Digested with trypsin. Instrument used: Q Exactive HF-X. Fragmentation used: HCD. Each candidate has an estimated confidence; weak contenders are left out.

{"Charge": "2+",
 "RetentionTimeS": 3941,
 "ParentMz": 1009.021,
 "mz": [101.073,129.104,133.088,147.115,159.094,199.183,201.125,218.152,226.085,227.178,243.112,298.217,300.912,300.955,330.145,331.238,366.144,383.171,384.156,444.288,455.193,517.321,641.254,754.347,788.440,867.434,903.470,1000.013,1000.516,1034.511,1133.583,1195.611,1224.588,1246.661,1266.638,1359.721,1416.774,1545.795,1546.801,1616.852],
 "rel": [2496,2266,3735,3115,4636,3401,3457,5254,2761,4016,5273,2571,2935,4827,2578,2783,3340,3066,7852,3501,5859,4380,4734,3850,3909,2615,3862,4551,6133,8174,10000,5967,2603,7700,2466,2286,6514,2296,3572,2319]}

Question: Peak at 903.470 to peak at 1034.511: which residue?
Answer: Gap: 131.041 | Match: methionine (M) | Residue mass: 131.040

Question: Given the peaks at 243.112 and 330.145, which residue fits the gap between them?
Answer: That is a gap of 87.033, so it matches serine (S) (residue mass 87.032).

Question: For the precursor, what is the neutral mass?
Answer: The neutral mass is 2016.027 Da, from (m/z − 1.00728) × 2.

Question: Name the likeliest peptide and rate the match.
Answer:
1. QNSAAEGLLVMDAAEWIAK | 99%

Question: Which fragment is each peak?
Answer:
147.115  y1
218.152  y2
331.238  y3
517.321  y4
788.440  y7
903.470  y8
1034.511  y9
1133.583  y10
1246.661  y11
1416.774  y13
1616.852  y15
243.112  b2
330.145  b3
129.104  y1-H2O
201.125  y2-NH3
226.085  b2-NH3
383.171  b4-H2O
384.156  b4-NH3
455.193  b5-NH3
754.347  b8-NH3
867.434  b9-NH3
101.073  a1
1000.013  precursor-H2O++
199.183  internal-LL-CO
227.178  internal-LL
159.094  Imm-W
1000.516  precursor-H2O++ M+1

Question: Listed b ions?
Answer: b2 and b3.

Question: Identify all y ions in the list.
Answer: y1, y2, y3, y4, y7, y8, y9, y10, y11, y13 and y15.

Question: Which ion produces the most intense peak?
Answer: At m/z 1133.583: y10, corresponding to the last 10 residues (VMDAAEWIAK), charge 1+.